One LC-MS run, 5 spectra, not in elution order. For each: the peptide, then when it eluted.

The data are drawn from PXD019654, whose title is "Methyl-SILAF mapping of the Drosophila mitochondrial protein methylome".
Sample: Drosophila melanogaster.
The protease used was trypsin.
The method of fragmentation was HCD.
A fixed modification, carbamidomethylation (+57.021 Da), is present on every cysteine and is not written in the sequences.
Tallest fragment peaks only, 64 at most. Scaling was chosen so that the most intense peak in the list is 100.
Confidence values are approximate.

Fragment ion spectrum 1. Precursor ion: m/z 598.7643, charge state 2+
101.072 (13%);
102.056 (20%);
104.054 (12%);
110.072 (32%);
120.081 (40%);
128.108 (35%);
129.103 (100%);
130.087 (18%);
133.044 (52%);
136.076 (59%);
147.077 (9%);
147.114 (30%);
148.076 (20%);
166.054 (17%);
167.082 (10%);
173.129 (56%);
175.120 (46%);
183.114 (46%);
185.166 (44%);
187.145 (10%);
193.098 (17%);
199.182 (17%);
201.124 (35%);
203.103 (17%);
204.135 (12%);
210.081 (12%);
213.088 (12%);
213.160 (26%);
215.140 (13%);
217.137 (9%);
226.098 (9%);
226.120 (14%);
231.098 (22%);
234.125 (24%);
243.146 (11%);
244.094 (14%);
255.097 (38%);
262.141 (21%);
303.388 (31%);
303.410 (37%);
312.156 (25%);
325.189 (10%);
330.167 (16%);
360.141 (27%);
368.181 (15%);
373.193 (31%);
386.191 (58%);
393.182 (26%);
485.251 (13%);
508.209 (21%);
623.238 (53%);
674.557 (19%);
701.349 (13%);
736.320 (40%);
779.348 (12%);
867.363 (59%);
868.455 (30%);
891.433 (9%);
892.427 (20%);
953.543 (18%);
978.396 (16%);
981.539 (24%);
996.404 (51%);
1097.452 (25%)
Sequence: VTEMIDDMDK
Conf.: secure, 99%
Other possibilities: -
Explained peaks: 102.056 = immonium E; 104.054 = immonium M; 129.103 = y1-H2O; 130.087 = y1-NH3; 147.114 = y1; 173.129 = a2; 183.114 = b2-H2O; 201.124 = b2; 262.141 = y2; 312.156 = b3-H2O; 330.167 = b3; 393.182 = y3; 508.209 = y4; 623.238 = y5; 736.320 = y6; 867.363 = y7; 978.396 = y8-H2O; 996.404 = y8; 1097.452 = y9
Recorded at 76.3 min

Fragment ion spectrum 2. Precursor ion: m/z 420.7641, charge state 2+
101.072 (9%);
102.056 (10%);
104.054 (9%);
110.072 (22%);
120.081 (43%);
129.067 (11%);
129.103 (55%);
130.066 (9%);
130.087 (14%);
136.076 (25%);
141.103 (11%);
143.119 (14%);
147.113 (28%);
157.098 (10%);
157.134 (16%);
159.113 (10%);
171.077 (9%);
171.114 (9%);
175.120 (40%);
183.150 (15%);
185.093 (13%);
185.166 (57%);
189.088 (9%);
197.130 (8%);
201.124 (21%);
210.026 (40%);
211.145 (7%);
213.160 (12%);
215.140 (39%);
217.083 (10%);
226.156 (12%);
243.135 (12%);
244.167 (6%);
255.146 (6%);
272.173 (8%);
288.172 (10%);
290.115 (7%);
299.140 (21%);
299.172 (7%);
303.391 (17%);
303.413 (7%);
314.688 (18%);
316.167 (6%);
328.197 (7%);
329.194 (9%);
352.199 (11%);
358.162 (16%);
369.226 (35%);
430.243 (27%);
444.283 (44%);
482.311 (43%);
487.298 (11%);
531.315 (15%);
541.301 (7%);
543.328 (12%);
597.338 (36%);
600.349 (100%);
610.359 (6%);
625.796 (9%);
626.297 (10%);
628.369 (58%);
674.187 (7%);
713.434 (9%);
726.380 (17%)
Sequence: LVPSPSIK
Conf.: secure, 98%
Other possibilities: -
Explained peaks: 129.103 = y1-H2O; 130.087 = y1-NH3; 147.113 = y1; 185.166 = a2; 213.160 = b2; 314.688 = y6²⁺; 444.283 = y4; 531.315 = y5; 610.359 = y6-H2O; 628.369 = y6
Recorded at 65.9 min

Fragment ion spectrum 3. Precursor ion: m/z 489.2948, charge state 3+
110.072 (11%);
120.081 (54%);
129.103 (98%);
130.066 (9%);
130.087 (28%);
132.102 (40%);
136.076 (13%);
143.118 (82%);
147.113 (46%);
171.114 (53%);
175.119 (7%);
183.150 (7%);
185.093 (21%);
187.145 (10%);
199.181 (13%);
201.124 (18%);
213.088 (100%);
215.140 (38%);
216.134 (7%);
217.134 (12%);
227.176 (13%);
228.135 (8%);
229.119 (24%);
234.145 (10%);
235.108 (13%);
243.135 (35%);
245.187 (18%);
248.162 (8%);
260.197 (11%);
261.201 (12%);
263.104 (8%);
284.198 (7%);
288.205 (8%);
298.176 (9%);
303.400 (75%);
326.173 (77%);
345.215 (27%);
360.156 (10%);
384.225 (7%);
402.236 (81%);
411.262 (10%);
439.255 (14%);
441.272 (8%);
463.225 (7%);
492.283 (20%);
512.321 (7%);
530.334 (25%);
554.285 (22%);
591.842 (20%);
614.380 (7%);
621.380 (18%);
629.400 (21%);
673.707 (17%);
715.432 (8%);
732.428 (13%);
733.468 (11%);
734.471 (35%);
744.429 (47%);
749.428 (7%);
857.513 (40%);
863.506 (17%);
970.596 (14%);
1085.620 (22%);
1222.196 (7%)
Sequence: GIIPDIIDVKPASK
Conf.: secure, 99%
Other possibilities: -
Explained peaks: 129.103 = y1-H2O; 130.087 = y1-NH3; 143.118 = a2; 147.113 = y1; 171.114 = b2; 216.134 = y2-H2O; 234.145 = y2; 284.198 = b3; 326.173 = internal IPD; 384.225 = y4-H2O; 402.236 = y4; 439.255 = internal IIPD; 441.272 = internal IIDV; 512.321 = y5-H2O; 530.334 = y5; 554.285 = internal PDIID; 591.842 = y11²⁺; 629.400 = y6; 744.429 = y7; 857.513 = y8; 970.596 = y9; 1085.620 = y10
Recorded at 113.9 min

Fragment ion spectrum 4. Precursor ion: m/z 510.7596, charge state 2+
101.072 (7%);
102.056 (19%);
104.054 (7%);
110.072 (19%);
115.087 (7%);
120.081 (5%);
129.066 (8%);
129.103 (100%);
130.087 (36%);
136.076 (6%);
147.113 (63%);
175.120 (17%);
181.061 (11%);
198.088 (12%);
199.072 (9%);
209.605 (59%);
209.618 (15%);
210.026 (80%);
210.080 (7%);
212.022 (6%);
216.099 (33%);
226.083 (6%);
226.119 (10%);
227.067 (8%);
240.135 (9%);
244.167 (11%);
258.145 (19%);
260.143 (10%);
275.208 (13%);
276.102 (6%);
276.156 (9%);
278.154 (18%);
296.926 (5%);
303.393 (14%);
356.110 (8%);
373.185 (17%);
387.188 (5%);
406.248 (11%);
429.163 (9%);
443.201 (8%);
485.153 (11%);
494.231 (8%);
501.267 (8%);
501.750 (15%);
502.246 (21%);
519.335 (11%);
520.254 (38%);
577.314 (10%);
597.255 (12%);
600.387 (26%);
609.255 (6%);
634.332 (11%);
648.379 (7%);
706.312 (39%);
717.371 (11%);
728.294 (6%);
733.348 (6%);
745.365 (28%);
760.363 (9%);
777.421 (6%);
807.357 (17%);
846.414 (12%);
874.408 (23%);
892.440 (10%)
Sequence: TRDFPQEK
Conf.: probable, 95%
Other possibilities: -
Explained peaks: 101.072 = immonium Q; 102.056 = immonium E; 120.081 = immonium F; 129.103 = y1-H2O; 130.087 = y1-NH3; 147.113 = y1; 258.145 = y2-H2O; 276.156 = y2; 373.185 = b3; 387.188 = y3-NH3; 501.267 = y4; 502.246 = parent-NH3²⁺; 520.254 = b4; 717.371 = a6; 745.365 = b6; 846.414 = a7; 874.408 = b7
Recorded at 44.9 min

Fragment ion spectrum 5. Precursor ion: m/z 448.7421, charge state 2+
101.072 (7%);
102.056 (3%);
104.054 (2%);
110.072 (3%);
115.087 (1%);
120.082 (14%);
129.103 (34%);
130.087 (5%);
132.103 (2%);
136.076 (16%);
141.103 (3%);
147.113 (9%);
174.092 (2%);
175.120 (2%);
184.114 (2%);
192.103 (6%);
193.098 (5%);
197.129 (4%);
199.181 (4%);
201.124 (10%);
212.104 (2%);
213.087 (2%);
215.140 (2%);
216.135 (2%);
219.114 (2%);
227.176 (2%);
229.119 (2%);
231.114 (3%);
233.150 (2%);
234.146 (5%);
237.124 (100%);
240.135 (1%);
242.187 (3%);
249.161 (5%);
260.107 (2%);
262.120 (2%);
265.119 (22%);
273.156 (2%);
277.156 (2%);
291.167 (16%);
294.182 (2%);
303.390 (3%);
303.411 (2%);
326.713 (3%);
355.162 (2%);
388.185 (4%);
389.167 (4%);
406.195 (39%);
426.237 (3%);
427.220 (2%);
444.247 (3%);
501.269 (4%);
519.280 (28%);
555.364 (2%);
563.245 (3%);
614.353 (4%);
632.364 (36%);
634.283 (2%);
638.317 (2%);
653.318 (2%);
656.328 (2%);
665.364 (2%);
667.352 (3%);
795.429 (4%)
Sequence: TYILN[Deamidated]GSK
Conf.: secure, 99%
Other possibilities: -
Explained peaks: 129.103 = y1-H2O; 130.087 = y1-NH3; 136.076 = immonium Y; 147.113 = y1; 199.181 = internal IL-CO; 201.124 = internal LN[Deamidated]-CO; 216.135 = y2-H2O; 227.176 = internal IL; 229.119 = internal LN[Deamidated]; 234.146 = y2; 237.124 = a2; 249.161 = internal YI-CO; 265.119 = b2; 273.156 = y3-H2O; 277.156 = internal YI; 291.167 = y3; 388.185 = y4-H2O; 389.167 = y4-NH3; 406.195 = y4; 501.269 = y5-H2O; 519.280 = y5; 614.353 = y6-H2O; 632.364 = y6; 795.429 = y7
Recorded at 65.2 min